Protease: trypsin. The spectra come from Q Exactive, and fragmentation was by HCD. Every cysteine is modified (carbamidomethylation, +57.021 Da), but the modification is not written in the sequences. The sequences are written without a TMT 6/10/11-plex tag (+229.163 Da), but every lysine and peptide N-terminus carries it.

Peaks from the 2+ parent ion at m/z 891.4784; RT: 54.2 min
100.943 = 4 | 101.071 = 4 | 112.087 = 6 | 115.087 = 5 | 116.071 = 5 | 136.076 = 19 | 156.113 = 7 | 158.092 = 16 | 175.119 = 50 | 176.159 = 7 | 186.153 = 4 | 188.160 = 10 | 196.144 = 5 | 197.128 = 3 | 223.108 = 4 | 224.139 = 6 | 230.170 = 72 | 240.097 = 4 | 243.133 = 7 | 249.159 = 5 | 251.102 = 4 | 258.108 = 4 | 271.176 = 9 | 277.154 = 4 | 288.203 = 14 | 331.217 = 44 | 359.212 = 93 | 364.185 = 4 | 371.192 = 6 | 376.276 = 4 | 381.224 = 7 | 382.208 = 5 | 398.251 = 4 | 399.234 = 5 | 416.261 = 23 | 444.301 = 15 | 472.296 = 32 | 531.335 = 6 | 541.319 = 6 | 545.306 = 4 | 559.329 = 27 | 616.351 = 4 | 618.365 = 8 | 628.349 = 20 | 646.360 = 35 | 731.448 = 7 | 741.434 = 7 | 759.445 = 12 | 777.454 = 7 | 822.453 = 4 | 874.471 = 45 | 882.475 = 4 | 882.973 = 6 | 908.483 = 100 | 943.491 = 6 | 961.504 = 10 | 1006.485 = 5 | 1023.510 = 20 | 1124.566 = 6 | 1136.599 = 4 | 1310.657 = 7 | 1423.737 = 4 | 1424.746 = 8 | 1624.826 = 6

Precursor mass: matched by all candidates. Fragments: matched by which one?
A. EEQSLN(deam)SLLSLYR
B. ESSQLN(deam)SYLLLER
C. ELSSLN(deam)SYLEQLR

C, i.e. ELSSLN(deam)SYLEQLR. b and y ions matched: 3 for A, 3 for B and 17 for C.

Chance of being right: 99%
Peak labels: [(101.071, "imm Q"), (112.087, "imm R-NH3"), (136.076, "imm Y"), (158.092, "y1-NH3"), (175.119, "y1"), (223.108, "internal-SY-CO"), (230.170, "cleaved tag"), (240.097, "internal-EQ-H2O"), (243.133, "internal-LE"), (249.159, "internal-YL-CO"), (251.102, "internal-SY"), (258.108, "internal-EQ"), (271.176, "y2-NH3"), (277.154, "internal-YL"), (288.203, "y2"), (331.217, "a1"), (359.212, "b1"), (364.185, "internal-SYL"), (371.192, "internal-LEQ"), (398.251, "y3-H2O"), (399.234, "y3-NH3"), (416.261, "y3"), (444.301, "a2"), (472.296, "b2"), (531.335, "a3"), (541.319, "b3-H2O"), (545.306, "y4"), (559.329, "b3"), (618.365, "a4"), (628.349, "b4-H2O"), (646.360, "b4"), (731.448, "a5"), (741.434, "b5-H2O"), (759.445, "b5"), (874.471, "b6"), (882.475, "precursor-H2O++"), (882.973, "precursor-H2O++ 13C"), (908.483, "y7"), (943.491, "b7-H2O"), (961.504, "b7"), (1006.485, "y8-NH3"), (1023.510, "y8"), (1124.566, "b8"), (1136.599, "y9"), (1310.657, "y11"), (1423.737, "y12")]